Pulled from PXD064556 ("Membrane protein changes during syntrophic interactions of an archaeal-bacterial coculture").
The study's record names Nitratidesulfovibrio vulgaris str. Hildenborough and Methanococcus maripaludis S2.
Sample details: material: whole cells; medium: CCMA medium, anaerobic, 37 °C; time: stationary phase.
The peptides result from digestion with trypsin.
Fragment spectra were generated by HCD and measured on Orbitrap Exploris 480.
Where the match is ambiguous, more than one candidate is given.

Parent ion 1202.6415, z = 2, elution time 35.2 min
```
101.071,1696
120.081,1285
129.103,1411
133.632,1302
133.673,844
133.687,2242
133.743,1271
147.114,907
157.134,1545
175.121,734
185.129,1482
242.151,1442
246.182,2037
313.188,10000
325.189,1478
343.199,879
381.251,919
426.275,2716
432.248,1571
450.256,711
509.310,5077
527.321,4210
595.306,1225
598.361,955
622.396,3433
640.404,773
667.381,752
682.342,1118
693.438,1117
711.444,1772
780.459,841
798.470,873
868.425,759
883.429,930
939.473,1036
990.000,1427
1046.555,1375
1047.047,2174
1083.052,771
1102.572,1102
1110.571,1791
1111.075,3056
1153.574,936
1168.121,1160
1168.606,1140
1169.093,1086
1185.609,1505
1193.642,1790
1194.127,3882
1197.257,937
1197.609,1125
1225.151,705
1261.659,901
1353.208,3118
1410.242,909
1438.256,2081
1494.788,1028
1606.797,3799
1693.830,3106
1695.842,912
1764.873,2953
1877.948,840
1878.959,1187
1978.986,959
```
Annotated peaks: {"y1 +K": 147.11, "y2 +V": 246.18, "y4 +GE": 432.25, "y5 +Y": 595.31, "y6 +S": 682.34, "y7 +W": 868.43, "y9 +RE": 1153.57, "y13": 1606.80, "y14 +S": 1693.83, "y15 +A": 1764.87, "y16 +I": 1877.95, "y16 2+": 939.47, "y17 +T": 1978.99, "y17 2+": 990.00, "y18 2+ +I": 1046.56, "y19 2+ +Q": 1110.57, "b2 +AI": 185.13, "b3 +Q": 313.19, "b4 +I": 426.28, "b5 +T": 527.32, "b6 +I": 640.40, "b7 +A": 711.44, "b8 +S": 798.47, "y1-H2O": 129.10, "b5-H2O": 509.31, "b6-H2O": 622.40, "b7-H2O": 693.44, "b8-H2O": 780.46, "a2": 157.13, "precursor-H2O 2+": 1193.64, "precursor-NH3 2+": 1194.13, "internal-IQ": 242.15, "internal-QIT-H2O": 325.19, "internal-QIT": 343.20, "Imm-Q": 101.07, "y19 2+ isotope": 1111.08, "y16 isotope": 1878.96}
Putative peptide: AIQITIASPENIREWSYGEVK
Probability: 99%
PTMs: none | Calculated monoisotopic mass: 2403.2434 Da | Precursor mass error: +10.4 ppm | Intensity explained: 70% | Cleavages seen: 14 of 20 | Source protein: DNA-directed RNA polymerase subunit beta' (rpoC, Q727C6) | Protein's organism: Nitratidesulfovibrio vulgaris | Measured neutral mass: 2403.268 Da | Residues the ladder does not order: A1-I2, P9-I12, R13-E14, G18-E19